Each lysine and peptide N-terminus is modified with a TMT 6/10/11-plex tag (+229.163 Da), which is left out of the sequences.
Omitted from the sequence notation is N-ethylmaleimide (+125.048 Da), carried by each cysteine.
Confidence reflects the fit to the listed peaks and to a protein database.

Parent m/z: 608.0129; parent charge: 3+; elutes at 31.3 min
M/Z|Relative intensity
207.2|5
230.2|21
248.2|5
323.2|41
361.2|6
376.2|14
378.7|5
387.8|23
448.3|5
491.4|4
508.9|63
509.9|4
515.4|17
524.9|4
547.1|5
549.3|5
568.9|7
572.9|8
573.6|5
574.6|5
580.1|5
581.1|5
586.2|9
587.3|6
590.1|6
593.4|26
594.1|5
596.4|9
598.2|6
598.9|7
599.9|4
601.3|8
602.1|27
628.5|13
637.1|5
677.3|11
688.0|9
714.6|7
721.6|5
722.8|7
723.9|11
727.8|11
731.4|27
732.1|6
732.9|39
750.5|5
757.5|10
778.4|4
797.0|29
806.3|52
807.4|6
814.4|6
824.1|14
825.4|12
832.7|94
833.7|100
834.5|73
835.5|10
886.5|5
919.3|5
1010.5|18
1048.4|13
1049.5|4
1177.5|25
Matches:
#1 MSTQELEELRK: 0.99
Modified residues: only the fixed ones
Elemental formula: C72[13C]8H138N18[15N]2O25S
Calculated monoisotopic mass: 1821.0072 Da
Mass error: +5.3 ppm
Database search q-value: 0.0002
Protein match: Gamma-tubulin complex component 2 (Tubgcp2, Q921G8)
Protein's organism: Mus musculus
Measured neutral mass: 1821.017 Da
Order not shown by the fragments: L9-R10
Fragment ions: y3++ (323.2); b1 (361.2); y1 (376.2); y4++ (387.8); b2 (448.3); y6++ (508.9); b7++ (524.9); b3 (549.3); prec-H2O+++ (602.1); y8-H2O++ or y3-NH3 (628.5); b4 (677.3); y9++ (688.0); b10++ (723.9); y10++ (731.4); y4-NH3 (757.5); b5 (806.3); b5 isotope (807.4); b6 (919.3); b7 (1048.4); b7 isotope (1049.5); b8 (1177.5)

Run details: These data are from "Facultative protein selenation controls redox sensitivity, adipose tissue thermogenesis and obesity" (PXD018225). Organism(s): Mus musculus. Digestion protease: trypsin. The spectra come from LTQ Orbitrap Velos, and fragmentation was by CID. Expect fragment mass errors of up to 0.5 m/z.